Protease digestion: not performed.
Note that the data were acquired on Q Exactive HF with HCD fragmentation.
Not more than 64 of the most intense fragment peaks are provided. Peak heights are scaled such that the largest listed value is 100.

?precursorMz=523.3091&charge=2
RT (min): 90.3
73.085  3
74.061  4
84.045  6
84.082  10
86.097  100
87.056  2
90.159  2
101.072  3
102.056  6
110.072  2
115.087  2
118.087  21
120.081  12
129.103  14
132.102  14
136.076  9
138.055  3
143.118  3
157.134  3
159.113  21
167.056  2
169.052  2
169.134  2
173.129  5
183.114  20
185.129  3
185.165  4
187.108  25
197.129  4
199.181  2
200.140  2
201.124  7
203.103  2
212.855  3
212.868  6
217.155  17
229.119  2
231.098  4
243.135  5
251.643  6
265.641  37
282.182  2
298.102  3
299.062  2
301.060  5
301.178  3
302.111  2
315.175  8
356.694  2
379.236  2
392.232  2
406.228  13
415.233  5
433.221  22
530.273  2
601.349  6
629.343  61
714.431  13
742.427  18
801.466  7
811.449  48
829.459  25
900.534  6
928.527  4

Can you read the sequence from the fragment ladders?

The precursor sits at m/z 523.3091 with charge 2+, so the neutral mass is 1044.604 Da.

b series, read from the N-terminus, starting from a proton (1.007):
b 433.221: +432.214 = an unread stretch
b 530.273: +97.052 = P
b 629.343: +99.070 = V
b 742.427: +113.084 = L/I
b 829.459: +87.032 = S
b 928.527: +99.068 = V
Delta (MH+ - H2O - last b): 99.07 = V

What the steps support is [432.214]PVLSVV; they leave the rest open. Mass does not tell L from I, so L stands for either.

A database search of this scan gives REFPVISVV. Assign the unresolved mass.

Gap 432.214 -> REF (432.212)
Peptide mass: 1044.597 Da (calculated).

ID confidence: 0.99
Ions assigned:
E-H2O immonium	84.045
L/I immonium	86.097
E immonium	102.056
y1	118.087
F immonium	120.081
internal SV-CO	159.113
internal PV-CO	169.134
internal IS-CO	173.129
internal IS-H2O	183.114
internal SV	187.108
internal PV	197.129
internal IS	201.124
y2	217.155
b4^2+	265.641
b5^2+	315.175
b7-H2O^2+	406.228
b7^2+	415.233
b3	433.221
b4	530.273
a5	601.349
b5	629.343
a6	714.431
b6	742.427
a7	801.466
b7-H2O	811.449
b7	829.459
a8	900.534
b8	928.527